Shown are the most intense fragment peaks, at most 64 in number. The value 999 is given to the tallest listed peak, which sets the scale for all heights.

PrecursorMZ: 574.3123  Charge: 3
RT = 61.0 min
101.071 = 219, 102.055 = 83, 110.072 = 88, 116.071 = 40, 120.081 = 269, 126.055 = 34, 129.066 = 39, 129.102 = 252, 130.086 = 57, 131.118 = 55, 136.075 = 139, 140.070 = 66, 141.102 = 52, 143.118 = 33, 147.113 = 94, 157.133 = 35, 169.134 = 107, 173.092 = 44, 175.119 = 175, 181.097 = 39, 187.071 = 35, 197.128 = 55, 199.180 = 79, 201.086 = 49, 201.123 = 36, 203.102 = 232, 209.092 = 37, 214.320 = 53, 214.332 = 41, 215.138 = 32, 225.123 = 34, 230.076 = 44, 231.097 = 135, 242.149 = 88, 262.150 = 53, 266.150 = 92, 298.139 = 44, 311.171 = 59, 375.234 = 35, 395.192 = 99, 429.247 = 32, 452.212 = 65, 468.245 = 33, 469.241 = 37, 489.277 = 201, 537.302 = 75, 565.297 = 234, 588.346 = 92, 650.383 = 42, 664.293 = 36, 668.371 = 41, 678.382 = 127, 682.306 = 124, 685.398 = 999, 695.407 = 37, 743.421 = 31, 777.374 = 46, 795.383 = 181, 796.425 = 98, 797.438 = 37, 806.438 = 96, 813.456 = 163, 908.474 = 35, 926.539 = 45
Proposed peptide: TEPPAEGLLQPVNLSR (prob. 99%)
Mods: none | Theoretical neutral mass: 1719.9155 Da | Error: -0.3 ppm | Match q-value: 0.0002 | Species: Mus musculus | Stretches of unproven order: T1-E2, P3-G7
Explained peaks:
101.071 = 219 "imm Q", 102.055 = 83 "imm E", 110.072 = 88 "?", 116.071 = 40 "?", 120.081 = 269 "?", 126.055 = 34 "?", 129.066 = 39 "?", 129.102 = 252 "?", 130.086 = 57 "?", 131.118 = 55 "?", 136.075 = 139 "?", 140.070 = 66 "?", 141.102 = 52 "?", 143.118 = 33 "?", 147.113 = 94 "?", 157.133 = 35 "?", 169.134 = 107 "internal PV-CO", 173.092 = 44 "internal AE-CO", 175.119 = 175 "y1", 181.097 = 39 "?", 187.071 = 35 "internal EG", 197.128 = 55 "internal PV", 199.180 = 79 "?", 201.086 = 49 "internal AE", 201.123 = 36 "internal LS", 203.102 = 232 "a2", 209.092 = 37 "?", 214.320 = 53 "?", 214.332 = 41 "?", 215.138 = 32 "?", 225.123 = 34 "?", 230.076 = 44 "?", 231.097 = 135 "b2", 242.149 = 88 "internal LQ", 262.150 = 53 "y2", 266.150 = 92 "internal PPA", 298.139 = 44 "internal PAE", 311.171 = 59 "internal PVN", 375.234 = 35 "y3", 395.192 = 99 "internal EPPA", 429.247 = 32 "?", 452.212 = 65 "internal PPAEG", 468.245 = 33 "internal PAEGL", 469.241 = 37 "?", 489.277 = 201 "y4", 537.302 = 75 "?", 565.297 = 234 "internal PPAEGL", 588.346 = 92 "y5", 650.383 = 42 "?", 664.293 = 36 "b7-H2O", 668.371 = 41 "y6-NH3", 678.382 = 127 "?", 682.306 = 124 "b7", 685.398 = 999 "y6", 695.407 = 37 "?", 743.421 = 31 "?", 777.374 = 46 "b8-H2O", 795.383 = 181 "b8", 796.425 = 98 "y7-NH3", 797.438 = 37 "?", 806.438 = 96 "?", 813.456 = 163 "y7", 908.474 = 35 "b9", 926.539 = 45 "y8"

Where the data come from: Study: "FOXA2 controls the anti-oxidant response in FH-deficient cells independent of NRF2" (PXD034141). Sample: Mus musculus. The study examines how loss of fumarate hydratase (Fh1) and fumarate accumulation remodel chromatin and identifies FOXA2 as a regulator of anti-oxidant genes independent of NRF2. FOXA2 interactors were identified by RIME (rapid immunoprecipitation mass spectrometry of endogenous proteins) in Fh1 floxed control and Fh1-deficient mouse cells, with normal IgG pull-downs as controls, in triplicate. Conditions of this sample: strain: Fh1-/- clone 1 cell line; material: cells; genotype: Fh1 knockout; time: 48 hours culture; extract: RIME immunoprecipitation, on-bead tryptic digest. The digesting enzyme was trypsin. The measurements used Q Exactive HF as the mass spectrometer and HCD for fragmentation.